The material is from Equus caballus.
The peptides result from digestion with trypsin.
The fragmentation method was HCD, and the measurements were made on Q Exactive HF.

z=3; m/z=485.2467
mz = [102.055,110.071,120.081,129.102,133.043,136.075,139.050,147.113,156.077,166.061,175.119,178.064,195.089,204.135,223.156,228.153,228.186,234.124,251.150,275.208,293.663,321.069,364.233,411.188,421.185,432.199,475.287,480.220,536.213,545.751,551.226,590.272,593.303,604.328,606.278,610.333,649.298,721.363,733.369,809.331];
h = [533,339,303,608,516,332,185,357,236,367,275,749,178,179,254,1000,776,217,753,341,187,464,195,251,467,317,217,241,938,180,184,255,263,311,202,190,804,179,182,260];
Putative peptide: IHLGGDQEEAEKK (99%)
Mods: none | Monoisotopic mass: 1452.7209 Da | Precursor error: -1.8 ppm | Cleavages seen: 8 of 12 | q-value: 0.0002 | Source protein: A-kinase anchoring protein 3 (AKAP3, A0A3Q2HIA1) | Protein's organism: Equus caballus | Measured neutral mass: 1452.718 Da | Residues the ladder does not order: I1-H2, G4-D6, A10-E11
Explained peaks:
102.055  E immonium
110.071  H immonium
129.102  y1-H2O
147.113  y1
223.156  a2
251.150  b2
275.208  y2
293.663  y5-H2O 2+
364.233  b3
475.287  y4
480.220  y8-NH3 2+
545.751  y10 2+
590.272  b11 2+
593.303  b6
604.328  y5
721.363  b7
733.369  y6